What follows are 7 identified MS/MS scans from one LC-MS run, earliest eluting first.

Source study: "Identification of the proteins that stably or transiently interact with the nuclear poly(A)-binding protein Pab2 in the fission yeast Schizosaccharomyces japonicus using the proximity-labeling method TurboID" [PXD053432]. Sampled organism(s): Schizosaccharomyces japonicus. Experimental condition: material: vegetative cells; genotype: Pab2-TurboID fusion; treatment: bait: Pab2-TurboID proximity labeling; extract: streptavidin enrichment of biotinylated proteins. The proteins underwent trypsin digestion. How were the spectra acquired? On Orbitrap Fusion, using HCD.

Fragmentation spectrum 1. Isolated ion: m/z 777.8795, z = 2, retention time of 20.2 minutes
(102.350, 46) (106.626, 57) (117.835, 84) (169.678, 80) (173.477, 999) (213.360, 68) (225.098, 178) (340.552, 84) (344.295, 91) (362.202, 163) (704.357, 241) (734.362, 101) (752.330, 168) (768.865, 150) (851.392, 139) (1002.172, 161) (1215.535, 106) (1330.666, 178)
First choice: SHGEGGNLVGADVTNK
Confidence: good, 90%
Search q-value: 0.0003; Protein match: orotate phosphoribosyltransferase (ura5, B6JWC0)
Annotation: 704.357: y7, 1330.666: y14, 225.098: b2, 752.330: b8, 362.202: y3, 768.865: prec-H2O^2+, 851.392: b9, 734.362: y15^2+

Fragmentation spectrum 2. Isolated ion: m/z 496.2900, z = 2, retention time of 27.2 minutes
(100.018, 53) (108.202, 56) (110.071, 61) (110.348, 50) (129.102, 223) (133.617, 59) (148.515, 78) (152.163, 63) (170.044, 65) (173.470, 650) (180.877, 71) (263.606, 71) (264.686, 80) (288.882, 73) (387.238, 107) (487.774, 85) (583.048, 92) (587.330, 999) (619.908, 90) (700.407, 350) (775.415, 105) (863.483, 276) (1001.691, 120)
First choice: KYIPPFAR
Confidence: good, 90%
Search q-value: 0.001; Protein match: RNA helicase (sum3, B6JWK9)
Annotation: 587.330: y5, 700.407: y6, 863.483: y7, 387.238: b3-H2O, 487.774: prec-NH3^2+

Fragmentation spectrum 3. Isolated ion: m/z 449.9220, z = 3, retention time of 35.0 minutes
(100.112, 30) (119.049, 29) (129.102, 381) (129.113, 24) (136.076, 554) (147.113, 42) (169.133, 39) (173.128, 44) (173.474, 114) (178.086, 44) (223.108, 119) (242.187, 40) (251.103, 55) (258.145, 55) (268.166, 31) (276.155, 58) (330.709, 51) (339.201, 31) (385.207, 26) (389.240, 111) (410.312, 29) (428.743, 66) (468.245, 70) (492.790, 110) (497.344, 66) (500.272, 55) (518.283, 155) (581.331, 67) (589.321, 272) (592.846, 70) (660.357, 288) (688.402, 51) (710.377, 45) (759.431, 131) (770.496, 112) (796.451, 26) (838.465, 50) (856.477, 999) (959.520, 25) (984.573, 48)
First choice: YSLKPVAAELEK
Confidence: firm, 99%
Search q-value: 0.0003; Protein match: Phosphoglycerate kinase (pgk1, B6K4U7)
Annotation: 856.477: y8, 136.076: imm. Y, 129.102: y1-H2O, 660.357: y6, 589.321: y5, 518.283: y4, 223.108: a2, 389.240: y3, 492.790: y9^2+, 592.846: y11^2+, 468.245: internal PVAAE, 581.331: internal PVAAEL, 428.743: y8^2+, 276.155: y2, 500.272: y4-H2O, 258.145: y2-H2O, 251.103: b2, 688.402: b6, 838.465: y8-H2O, 984.573: y9, 147.113: y1, 242.187: internal LK, 268.166: internal PVA, 339.201: internal PVAA, 385.207: internal AAEL, 959.520: b9

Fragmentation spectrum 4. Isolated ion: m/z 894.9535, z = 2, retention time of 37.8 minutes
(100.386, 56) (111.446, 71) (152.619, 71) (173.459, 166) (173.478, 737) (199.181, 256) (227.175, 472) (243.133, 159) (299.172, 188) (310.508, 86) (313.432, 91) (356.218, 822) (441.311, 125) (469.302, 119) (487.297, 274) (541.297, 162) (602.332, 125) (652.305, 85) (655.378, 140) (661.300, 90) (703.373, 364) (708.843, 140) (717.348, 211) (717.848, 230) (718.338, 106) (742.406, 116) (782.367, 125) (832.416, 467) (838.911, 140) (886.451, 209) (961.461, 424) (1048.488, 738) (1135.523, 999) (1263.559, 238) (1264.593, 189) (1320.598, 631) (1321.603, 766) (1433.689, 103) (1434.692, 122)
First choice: ILELGQSSEETDAQLR
Confidence: firm, 99%
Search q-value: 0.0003; Protein match: Uncharacterized protein (dhm1, B6JYY9)
Annotation: 1135.523: y10, 356.218: b3, 1321.603: y12 13C, 1048.488: y9, 1320.598: y12, 227.175: b2, 832.416: y7, 961.461: y8, 703.373: y6, 487.297: y4, 199.181: a2, 717.848: y13^2+ 13C, 717.348: y13^2+, 886.451: prec-NH3^2+, 299.172: internal LGQ, 243.133: internal LE, 708.843: y13-NH3^2+, 602.332: y5, 441.311: a4, 1434.692: y13 13C, 469.302: b4, 1433.689: y13

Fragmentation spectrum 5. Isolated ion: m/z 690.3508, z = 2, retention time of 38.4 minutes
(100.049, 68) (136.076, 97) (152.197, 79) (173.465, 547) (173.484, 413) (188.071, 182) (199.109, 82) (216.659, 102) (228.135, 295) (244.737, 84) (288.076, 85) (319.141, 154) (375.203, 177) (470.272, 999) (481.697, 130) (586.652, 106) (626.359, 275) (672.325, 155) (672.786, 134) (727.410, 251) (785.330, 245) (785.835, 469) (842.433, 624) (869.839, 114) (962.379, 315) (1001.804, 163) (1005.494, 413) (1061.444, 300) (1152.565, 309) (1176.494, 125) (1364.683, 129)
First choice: LNFYDTGVPPTR
Confidence: firm, 99%
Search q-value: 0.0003; Protein match: Nucleolar protein 56 (nop56, B6K2A9)
Annotation: 470.272: y4, 842.433: y8, 1005.494: y9, 1152.565: y10, 228.135: b2, 626.359: y6, 727.410: y7, 375.203: b3, 136.076: imm. Y, 199.109: internal PT

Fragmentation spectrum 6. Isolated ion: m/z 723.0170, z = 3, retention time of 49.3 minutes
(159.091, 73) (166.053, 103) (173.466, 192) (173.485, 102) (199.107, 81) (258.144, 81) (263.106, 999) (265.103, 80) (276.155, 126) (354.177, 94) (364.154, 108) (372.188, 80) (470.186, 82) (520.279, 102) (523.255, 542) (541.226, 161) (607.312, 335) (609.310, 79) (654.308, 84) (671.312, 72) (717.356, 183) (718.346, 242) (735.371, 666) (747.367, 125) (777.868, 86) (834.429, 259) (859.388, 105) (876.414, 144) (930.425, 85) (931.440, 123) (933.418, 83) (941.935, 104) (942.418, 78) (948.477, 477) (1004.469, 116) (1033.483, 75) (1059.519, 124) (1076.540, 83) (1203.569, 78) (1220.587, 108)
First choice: IGNSLFDEAGSQNVQSMIEK
Confidence: firm, 99%
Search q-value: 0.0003; Protein match: Phosphoglycerate kinase (pgk1, B6K4U7)
Annotation: 735.371: y6, 948.477: y8, 607.312: y5, 718.346: y6-NH3, 717.356: y6-H2O, 876.414: b8, 276.155: y2, 747.367: b7, 1059.519: y9-NH3, 1004.469: b10, 1220.587: y11, 859.388: b8-NH3, 520.279: y4, 354.177: b4-H2O, 930.425: b9-NH3, 1076.540: y9, 258.144: y2-H2O, 372.188: b4, 1203.569: y11-NH3

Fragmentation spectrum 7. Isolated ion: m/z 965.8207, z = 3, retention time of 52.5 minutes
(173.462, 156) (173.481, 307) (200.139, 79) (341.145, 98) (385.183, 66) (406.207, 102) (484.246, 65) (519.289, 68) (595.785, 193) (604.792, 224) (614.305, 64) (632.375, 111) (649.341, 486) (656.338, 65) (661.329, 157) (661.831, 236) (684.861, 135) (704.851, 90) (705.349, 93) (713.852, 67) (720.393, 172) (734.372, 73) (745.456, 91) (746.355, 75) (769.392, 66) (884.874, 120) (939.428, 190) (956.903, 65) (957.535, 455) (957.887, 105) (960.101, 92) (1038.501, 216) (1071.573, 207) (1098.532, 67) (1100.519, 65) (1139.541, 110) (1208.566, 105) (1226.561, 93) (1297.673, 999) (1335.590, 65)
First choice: ATLEGHSGWVTSLSTAPENPDILLSGSR
Confidence: good, 90%
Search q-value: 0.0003; Protein match: RACK1 Cpc2 (cpc2, B6K8C2)
Annotation: 1297.673: y12, 649.341: y12^2+, 957.535: y9, 661.831: b13-H2O^2+ 13C, 604.792: b12-H2O^2+, 1038.501: b10, 1071.573: y10, 939.428: b9, 661.329: b13-H2O^2+, 684.861: y13^2+, 632.375: y6, 1139.541: b11, 1208.566: b12-H2O, 406.207: y4, 341.145: internal PEN, 705.349: b14-H2O^2+ 13C, 1226.561: b12, 745.456: y7, 704.851: b14-H2O^2+, 519.289: y5, 713.852: b14^2+